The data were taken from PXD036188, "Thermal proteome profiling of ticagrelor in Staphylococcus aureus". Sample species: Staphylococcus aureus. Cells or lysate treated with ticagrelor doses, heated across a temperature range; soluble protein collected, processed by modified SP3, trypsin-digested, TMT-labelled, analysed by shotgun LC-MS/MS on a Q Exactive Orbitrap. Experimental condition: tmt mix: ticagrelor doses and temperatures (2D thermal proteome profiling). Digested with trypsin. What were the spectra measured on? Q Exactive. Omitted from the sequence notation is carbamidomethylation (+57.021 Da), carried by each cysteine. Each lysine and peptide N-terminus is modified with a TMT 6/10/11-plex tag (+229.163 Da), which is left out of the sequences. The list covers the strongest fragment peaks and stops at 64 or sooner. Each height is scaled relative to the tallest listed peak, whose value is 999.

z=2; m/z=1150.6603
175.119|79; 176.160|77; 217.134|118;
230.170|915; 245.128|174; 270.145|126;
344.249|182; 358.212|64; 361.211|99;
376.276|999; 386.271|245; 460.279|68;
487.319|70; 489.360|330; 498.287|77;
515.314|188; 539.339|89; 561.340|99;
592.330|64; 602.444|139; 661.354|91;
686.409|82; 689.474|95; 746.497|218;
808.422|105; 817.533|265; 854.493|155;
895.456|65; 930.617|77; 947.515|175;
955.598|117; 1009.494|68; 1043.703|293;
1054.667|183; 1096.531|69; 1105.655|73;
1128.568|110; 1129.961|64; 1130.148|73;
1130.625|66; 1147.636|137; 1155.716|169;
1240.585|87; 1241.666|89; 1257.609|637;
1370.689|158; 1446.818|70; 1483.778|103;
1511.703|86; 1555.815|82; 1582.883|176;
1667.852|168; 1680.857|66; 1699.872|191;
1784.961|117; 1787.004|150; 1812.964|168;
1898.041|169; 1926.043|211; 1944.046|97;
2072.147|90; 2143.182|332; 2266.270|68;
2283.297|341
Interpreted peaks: 376.276: y1 +K; 489.360: y2 +I; 602.444: y3 +L; 689.474: y4 +S; 746.497: y5 +G; 817.533: y6 +A; 930.617: y7 +I; 1043.703: y8 +L; 1446.818: y12; 386.271: b1 +R; 515.314: b2 +E; 854.493: b5 +PIE; 1257.609: b9; 1370.689: b10 +L; 1483.778: b11 +I; 498.287: b2-NH3; 1240.585: b9-NH3; 1680.857: b14-H2O; 487.319: a2; 230.170: intact tag
Potential peptides: {"REPIECGADLIAGSLIK": "99%"}
Modifications: only the fixed ones | Chemical formula: C95[13C]8H176N24[15N]2O30S | Monoisotopic mass: 2299.2975 Da | Error: +3.7 ppm | Intensity explained: 49% | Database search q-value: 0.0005 | Order not shown by the fragments: P3-E5, C6-D9